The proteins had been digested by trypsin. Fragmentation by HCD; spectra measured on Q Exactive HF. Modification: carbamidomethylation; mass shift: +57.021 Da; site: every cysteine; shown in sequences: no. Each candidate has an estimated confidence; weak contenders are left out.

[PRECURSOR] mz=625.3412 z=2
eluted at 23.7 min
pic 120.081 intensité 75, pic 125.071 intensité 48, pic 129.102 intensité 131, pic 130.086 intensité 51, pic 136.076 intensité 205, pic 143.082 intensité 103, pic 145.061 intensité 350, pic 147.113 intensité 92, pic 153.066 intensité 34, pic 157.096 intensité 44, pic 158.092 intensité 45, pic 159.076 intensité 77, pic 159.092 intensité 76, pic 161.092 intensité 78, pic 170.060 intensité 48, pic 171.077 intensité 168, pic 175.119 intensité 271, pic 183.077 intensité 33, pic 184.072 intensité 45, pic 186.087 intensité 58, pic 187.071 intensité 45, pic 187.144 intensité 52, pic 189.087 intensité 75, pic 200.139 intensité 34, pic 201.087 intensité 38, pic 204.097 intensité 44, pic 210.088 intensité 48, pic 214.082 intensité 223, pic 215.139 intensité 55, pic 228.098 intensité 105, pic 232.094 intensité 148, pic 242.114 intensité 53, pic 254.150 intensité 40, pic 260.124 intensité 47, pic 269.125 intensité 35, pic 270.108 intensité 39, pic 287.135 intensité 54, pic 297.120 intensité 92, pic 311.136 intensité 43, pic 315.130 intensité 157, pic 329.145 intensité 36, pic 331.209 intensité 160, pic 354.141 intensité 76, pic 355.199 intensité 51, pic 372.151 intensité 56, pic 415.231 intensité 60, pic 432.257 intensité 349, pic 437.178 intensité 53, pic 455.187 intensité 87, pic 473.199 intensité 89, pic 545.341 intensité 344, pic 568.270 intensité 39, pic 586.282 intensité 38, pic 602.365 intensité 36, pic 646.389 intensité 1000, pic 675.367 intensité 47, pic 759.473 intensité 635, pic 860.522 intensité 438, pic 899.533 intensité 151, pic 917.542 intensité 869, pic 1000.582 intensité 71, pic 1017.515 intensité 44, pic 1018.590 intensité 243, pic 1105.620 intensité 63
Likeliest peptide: SGSTGTLTITGVR
How sure: very strong, 99%
Modifications: none | Intensity explained: 78% | Backbone bonds with an ion: 10 of 12 | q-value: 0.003 | From protein: Ig-like domain-containing protein (A0A8V0ZZH6) | Position in protein: 178-190 | Taxon: Gallus gallus | Measured neutral mass: 1248.668 Da
Labelled peaks: 129.10 GV-CO internal | 145.06 b2 | 157.10 GV internal | 158.09 y1-NH3 | 159.08 TG internal | 161.09 ST-CO internal | 171.08 ST-H2O internal | 175.12 y1 | 187.14 TL-CO internal | 189.09 ST internal | 204.10 a3 | 214.08 b3-H2O | 215.14 TL internal | 232.09 b3 | 242.11 TGT-H2O internal | 260.12 TGT internal | 315.13 b4-H2O | 331.21 y3 | 372.15 b5-H2O | 415.23 y4-NH3 | 432.26 y4 | 473.20 b6-H2O | 545.34 y5 | 586.28 b7-H2O | 646.39 y6 | 759.47 y7 | 860.52 y8 | 899.53 y9-H2O | 917.54 y9 | 1000.58 y10-H2O | 1018.59 y10 | 1105.62 y11